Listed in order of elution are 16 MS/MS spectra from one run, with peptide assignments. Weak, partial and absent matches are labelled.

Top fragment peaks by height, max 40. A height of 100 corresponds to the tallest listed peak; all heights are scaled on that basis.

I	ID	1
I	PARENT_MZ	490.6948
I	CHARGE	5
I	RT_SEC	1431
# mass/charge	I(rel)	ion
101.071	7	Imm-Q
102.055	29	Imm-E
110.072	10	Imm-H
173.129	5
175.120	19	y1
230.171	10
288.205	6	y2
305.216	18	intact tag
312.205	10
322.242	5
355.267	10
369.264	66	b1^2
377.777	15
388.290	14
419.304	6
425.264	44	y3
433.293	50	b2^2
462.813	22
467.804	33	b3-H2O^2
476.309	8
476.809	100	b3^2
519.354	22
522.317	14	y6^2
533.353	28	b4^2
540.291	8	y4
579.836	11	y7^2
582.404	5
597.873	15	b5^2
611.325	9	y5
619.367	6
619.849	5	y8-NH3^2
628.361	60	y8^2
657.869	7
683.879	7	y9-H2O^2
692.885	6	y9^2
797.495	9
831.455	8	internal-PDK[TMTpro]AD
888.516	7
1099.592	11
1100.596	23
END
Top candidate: [TMTpro]-K[TMTpro]QSLEPDK[TMTpro]ADHIR - 99%
Molecular formula: C89[13C]21H184N24[15N]6O31; Precursor mass error: +4.3 ppm; Protein's organism: Mus musculus; Measured neutral mass: 2448.438 Da; Order not shown by the fragments: none

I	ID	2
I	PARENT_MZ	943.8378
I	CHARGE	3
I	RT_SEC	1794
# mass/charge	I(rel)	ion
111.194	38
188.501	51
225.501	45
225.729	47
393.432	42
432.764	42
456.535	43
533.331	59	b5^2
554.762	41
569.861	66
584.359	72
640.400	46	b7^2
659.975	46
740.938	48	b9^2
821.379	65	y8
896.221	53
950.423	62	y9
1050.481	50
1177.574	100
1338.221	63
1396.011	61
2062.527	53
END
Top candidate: [TMTpro]-K[TMTpro]AEGATLSNATGAVESTSQAGDR - 60%; alternatively something else - 40%
Measured neutral mass: 2828.492 Da

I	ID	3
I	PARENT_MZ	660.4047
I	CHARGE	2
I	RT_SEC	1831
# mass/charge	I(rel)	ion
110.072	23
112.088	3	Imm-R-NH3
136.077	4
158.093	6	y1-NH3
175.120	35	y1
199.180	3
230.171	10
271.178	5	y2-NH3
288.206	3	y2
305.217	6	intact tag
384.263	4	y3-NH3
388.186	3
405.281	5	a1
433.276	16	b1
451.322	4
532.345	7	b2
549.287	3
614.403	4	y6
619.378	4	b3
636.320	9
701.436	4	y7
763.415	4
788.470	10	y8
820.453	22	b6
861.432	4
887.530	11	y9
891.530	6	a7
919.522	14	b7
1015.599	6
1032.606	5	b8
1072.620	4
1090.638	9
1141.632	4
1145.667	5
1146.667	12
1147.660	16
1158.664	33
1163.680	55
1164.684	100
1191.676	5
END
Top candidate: [TMTpro]-QVSSGGVLLR - 99%
Molecular formula: C51[13C]7H103N15[15N]2O17; Precursor mass error: +4.2 ppm; Measured neutral mass: 1318.795 Da; Order not shown by the fragments: none

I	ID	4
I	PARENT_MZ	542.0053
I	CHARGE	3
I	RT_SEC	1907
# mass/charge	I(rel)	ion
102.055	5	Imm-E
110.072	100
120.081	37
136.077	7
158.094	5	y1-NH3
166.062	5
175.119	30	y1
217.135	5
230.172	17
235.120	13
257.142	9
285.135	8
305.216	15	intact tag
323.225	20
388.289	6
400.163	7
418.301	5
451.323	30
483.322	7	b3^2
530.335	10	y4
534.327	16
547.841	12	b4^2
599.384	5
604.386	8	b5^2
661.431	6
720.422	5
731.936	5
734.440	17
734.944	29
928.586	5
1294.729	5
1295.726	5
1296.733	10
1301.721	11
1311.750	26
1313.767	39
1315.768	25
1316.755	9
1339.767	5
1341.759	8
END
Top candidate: [TMTpro]-EK[TMTpro]VELLER - 90%
Molecular formula: C60[13C]14H128N14[15N]4O21; Precursor mass error: +5.4 ppm; Protein's organism: Mus musculus; Measured neutral mass: 1622.994 Da; Order not shown by the fragments: E1-V3, L6-E7

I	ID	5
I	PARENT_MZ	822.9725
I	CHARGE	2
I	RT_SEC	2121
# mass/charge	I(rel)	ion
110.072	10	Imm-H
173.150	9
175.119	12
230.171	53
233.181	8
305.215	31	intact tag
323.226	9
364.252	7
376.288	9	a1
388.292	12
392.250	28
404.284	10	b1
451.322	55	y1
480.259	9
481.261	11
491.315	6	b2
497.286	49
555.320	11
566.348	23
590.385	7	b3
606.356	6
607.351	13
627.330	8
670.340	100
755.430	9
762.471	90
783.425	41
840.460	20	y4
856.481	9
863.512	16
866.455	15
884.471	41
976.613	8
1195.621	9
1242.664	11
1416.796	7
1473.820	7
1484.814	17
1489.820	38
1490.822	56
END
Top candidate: [TMTpro]-VSVASGDHHK[TMTpro] - 75%; alternatively [TMTpro]-VSVISVEEPPQR isolated at M+1 - 10%; alternatively something else - 15%
The fragments do not clearly separate these candidates.
Measured neutral mass: 1643.930 Da

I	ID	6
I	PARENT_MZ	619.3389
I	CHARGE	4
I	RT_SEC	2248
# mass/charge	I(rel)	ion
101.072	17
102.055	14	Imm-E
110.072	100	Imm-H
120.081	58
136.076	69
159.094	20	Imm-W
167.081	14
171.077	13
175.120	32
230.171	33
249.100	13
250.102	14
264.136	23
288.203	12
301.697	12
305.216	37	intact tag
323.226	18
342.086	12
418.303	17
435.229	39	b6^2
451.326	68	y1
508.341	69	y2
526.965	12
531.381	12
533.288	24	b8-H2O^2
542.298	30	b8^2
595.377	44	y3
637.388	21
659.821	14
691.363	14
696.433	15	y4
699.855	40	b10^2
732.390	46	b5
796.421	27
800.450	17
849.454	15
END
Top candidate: [TMTpro]-SPDGAHLTWEPPSVTSGK[TMTpro] - 90%
Molecular formula: C98[13C]14H174N24[15N]4O34; Precursor mass error: +6.7 ppm; Protein's organism: Mus musculus; Measured neutral mass: 2473.326 Da; Order not shown by the fragments: S1-A5, L7-T8, W9-E10, P11-V14

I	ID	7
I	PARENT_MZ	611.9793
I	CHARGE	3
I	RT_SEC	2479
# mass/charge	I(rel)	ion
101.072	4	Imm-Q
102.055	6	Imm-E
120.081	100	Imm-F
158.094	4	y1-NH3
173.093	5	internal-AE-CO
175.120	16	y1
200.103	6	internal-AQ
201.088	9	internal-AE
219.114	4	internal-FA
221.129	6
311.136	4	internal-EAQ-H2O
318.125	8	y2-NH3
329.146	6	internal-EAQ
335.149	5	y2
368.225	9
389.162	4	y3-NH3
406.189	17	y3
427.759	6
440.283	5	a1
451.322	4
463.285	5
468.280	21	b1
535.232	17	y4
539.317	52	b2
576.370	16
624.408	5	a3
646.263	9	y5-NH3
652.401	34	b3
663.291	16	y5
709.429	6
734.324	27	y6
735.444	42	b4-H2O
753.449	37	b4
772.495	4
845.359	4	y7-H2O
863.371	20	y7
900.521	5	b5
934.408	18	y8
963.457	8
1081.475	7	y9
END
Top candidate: [TMTpro]-YALTFAEAQEAC[Carbamidomethyl]R - 99%
Molecular formula: C74[13C]7H125N19[15N]2O25S; Precursor mass error: +5.9 ppm; Protein's organism: Mus musculus; Measured neutral mass: 1832.916 Da; Order not shown by the fragments: none

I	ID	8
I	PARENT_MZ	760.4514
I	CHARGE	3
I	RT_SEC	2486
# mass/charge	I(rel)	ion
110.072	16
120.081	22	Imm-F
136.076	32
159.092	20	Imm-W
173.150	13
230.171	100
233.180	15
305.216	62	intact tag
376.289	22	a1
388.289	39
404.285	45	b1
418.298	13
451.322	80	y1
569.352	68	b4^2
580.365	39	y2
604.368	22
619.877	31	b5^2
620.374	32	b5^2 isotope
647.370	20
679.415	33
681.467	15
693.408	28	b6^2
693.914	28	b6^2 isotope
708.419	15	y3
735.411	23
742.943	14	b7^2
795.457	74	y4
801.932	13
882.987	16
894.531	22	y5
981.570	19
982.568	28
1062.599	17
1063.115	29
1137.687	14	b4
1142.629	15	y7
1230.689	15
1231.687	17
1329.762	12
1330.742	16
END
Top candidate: [TMTpro]-VK[TMTpro]WDTFVSQEK[TMTpro] - 99%
Molecular formula: C87[13C]21H170N18[15N]6O28; Precursor mass error: +7.9 ppm; Protein's organism: Mus musculus; Measured neutral mass: 2278.332 Da; Order not shown by the fragments: K2-D4

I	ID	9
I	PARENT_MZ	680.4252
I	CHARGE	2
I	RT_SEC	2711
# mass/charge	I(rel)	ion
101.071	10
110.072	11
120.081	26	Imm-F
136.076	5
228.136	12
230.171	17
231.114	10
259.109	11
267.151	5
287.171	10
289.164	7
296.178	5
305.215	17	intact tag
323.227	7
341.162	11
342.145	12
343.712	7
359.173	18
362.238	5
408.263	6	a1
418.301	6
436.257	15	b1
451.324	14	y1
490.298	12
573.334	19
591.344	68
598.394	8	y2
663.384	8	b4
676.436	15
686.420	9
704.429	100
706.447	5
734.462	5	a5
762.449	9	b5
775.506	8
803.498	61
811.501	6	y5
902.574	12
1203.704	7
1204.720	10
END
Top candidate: [TMTpro]-MLGGVFK[TMTpro] - 99%
Molecular formula: C51[13C]14H108N10[15N]4O14S; Precursor mass error: +8.6 ppm; Protein's organism: Mus musculus; Measured neutral mass: 1358.836 Da; Order not shown by the fragments: none

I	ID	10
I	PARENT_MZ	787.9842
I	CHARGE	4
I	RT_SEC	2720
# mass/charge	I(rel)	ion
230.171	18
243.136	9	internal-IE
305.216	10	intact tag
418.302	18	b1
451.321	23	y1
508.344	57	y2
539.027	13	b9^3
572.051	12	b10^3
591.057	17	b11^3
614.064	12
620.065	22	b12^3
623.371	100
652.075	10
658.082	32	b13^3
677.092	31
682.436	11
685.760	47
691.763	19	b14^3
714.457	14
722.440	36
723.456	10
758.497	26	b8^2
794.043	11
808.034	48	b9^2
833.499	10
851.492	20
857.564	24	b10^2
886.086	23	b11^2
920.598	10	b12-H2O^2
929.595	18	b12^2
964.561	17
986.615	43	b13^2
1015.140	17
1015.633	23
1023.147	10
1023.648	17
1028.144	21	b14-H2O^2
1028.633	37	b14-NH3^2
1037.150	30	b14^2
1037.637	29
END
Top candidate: [TMTpro]-IK[TMTpro]DRLPLAVVGSNTIIEVNGK[TMTpro] - 90%
Molecular formula: C123[13C]21H249N31[15N]6O39; Precursor mass error: -2.8 ppm; Protein's organism: Mus musculus; Measured neutral mass: 3147.908 Da; Order not shown by the fragments: K2-A8, I15-N19

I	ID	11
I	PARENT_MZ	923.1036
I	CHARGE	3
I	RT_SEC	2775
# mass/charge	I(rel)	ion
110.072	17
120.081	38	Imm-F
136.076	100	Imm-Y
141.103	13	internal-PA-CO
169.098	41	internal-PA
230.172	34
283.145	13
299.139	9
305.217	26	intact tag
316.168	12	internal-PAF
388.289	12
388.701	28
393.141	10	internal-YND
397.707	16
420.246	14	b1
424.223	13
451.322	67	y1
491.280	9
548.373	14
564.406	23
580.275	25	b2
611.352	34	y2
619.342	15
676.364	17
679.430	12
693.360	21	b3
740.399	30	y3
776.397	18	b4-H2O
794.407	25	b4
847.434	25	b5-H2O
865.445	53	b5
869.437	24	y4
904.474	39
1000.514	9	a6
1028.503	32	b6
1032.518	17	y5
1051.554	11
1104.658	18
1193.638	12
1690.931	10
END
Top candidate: [TMTpro]-DC[Carbamidomethyl]LTAYYNDPAFYEEC[Carbamidomethyl]K[TMTpro] - 99%
Molecular formula: C111[13C]14H181N23[15N]4O39S2; Precursor mass error: +3.1 ppm; Protein's organism: Mus musculus; Measured neutral mass: 2766.289 Da; Order not shown by the fragments: Y7-F12

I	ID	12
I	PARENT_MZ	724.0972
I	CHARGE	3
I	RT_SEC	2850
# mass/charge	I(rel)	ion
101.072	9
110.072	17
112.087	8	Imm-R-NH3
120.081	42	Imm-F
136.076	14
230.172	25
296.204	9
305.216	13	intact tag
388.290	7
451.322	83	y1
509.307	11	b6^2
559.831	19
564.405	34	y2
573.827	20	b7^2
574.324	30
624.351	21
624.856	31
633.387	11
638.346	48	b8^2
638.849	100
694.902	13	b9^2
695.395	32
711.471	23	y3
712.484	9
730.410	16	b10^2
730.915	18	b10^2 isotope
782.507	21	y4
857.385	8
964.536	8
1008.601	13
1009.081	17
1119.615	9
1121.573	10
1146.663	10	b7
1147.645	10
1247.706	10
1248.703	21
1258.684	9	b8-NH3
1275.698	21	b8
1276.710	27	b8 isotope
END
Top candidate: [TMTpro]-RIESLNEEIAFLK[TMTpro] - 99%
Molecular formula: C86[13C]14H166N20[15N]4O28; Precursor mass error: +2.0 ppm; Protein's organism: Mus musculus; Measured neutral mass: 2169.270 Da; Order not shown by the fragments: R1-N6

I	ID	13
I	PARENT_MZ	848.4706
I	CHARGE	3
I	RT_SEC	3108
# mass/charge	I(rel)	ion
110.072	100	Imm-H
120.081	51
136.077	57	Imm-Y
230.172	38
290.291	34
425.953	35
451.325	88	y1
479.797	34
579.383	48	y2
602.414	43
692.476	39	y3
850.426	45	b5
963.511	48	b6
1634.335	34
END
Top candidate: [TMTpro]-VEGMEIYSTTLWHLQK[TMTpro] - 90%
Molecular formula: C104[13C]14H185N23[15N]4O32S; Precursor mass error: +5.9 ppm; Protein's organism: Mus musculus; Measured neutral mass: 2542.390 Da; Order not shown by the fragments: V1-E5, Y7-H13

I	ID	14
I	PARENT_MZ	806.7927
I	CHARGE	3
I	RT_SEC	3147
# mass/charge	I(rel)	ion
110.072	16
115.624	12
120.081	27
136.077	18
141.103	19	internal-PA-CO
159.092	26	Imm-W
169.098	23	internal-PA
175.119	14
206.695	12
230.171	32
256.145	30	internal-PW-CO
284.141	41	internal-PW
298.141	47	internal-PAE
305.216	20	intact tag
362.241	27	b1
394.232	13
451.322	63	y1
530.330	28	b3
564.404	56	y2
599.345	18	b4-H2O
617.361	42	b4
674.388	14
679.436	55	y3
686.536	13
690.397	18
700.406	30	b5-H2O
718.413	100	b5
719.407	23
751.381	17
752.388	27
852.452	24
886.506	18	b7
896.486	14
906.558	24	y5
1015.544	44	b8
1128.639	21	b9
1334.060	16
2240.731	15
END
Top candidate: [TMTpro]-GPASTPAELPWTNIDLK[TMTpro] - 99%
Molecular formula: C98[13C]14H178N22[15N]4O32; Precursor mass error: +4.6 ppm; Protein's organism: Mus musculus; Measured neutral mass: 2417.356 Da; Order not shown by the fragments: P2-A3, P6-A7, P10-T12, N13-I14

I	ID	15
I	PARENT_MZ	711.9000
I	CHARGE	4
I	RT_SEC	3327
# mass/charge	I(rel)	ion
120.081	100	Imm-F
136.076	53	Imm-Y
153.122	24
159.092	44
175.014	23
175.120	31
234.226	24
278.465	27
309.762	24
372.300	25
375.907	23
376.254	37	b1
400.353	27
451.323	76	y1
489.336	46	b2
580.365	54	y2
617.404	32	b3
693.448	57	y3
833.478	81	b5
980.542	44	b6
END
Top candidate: [TMTpro]-AIQTDFVQYQPDLNTILEK[TMTpro] - 90%
Molecular formula: C117[13C]14H208N26[15N]4O39; Precursor mass error: +5.0 ppm; Protein's organism: Mus musculus; Measured neutral mass: 2843.571 Da; Order not shown by the fragments: T4-D5, V7-I16

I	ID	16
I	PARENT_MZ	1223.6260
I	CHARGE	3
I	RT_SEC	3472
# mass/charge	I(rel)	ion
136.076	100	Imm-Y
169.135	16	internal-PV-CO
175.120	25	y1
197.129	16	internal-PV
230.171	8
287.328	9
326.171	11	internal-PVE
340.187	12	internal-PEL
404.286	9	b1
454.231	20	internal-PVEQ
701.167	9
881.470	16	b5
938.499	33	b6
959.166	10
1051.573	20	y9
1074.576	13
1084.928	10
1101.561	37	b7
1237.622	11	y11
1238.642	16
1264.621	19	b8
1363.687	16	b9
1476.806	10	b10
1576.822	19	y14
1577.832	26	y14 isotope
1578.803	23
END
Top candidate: [TMTpro]-VQGYEGYYVLPVEQYPELADSSSNIQFLR - 90%
Molecular formula: C162[13C]7H251N37[15N]2O52; Precursor mass error: +5.2 ppm; Protein's organism: Mus musculus; Measured neutral mass: 3667.856 Da; Order not shown by the fragments: Q2-E5, P11-Y15, P16-L18, A19-D20, S21-L28

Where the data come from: This sample is of Mus musculus origin. Medial prefrontal cortex lysed in SDS buffer with protease inhibitors, reduced with DTT, alkylated with iodoacetamide, acetone precipitated, digested, TMT labelled; LC-MS/MS on Orbitrap Fusion Lumos. Sample conditions: material: medial prefrontal cortex. The protein sample was treated with trypsin for digestion. Instrument of acquisition: Orbitrap Fusion Lumos.